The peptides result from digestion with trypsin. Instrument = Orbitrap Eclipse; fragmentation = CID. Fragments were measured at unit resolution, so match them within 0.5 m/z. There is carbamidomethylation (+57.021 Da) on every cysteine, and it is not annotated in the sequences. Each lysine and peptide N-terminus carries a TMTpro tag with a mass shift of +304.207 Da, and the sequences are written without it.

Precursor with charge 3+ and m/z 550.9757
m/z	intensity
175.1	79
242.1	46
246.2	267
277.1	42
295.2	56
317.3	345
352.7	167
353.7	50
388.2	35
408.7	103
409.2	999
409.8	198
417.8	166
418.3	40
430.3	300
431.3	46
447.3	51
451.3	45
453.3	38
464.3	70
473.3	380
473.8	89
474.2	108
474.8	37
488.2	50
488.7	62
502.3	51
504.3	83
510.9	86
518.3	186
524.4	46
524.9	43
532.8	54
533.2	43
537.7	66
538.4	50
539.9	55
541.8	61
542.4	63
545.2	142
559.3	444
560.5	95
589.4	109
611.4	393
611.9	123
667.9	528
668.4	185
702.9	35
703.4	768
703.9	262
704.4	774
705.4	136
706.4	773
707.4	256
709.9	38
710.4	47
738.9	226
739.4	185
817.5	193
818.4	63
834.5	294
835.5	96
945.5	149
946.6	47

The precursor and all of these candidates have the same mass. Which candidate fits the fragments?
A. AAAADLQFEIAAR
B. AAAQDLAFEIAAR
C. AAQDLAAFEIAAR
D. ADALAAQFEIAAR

Candidate A, AAAADLQFEIAAR. Looking at matched b and y ions, we get 16 for A, 10 for B, 10 for C and 14 for D.

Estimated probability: 99%
Fragment ions:
| m/z | ion |
|---|---|
| 175.1 | y1 |
| 246.2 | y2 |
| 317.3 | y3 |
| 430.3 | y4 |
| 559.3 | y5 |
| 706.4 | y6 |
| 834.5 | y7 |
| 417.8 | y7^2 |
| 447.3 | b2 |
| 518.3 | b3 |
| 589.4 | b4 |
| 704.4 | b5 |
| 352.7 | b5^2 |
| 817.5 | b6 |
| 409.2 | b6^2 |
| 945.5 | b7 |
| 473.3 | b7^2 |
| 611.4 | b9^2 |
| 667.9 | b10^2 |
| 703.4 | b11^2 |
| 738.9 | b12^2 |
| 542.4 | y5-17 |
| 464.3 | b7-18^2 |
| 545.2 | precursor-18^3 |
| 431.3 | y4 isotope |
| 560.5 | y5 isotope |
| 705.4 | b5 isotope |
| 707.4 | y6 isotope |
| 818.4 | b6 isotope |
| 835.5 | y7 isotope |
| 946.6 | b7 isotope |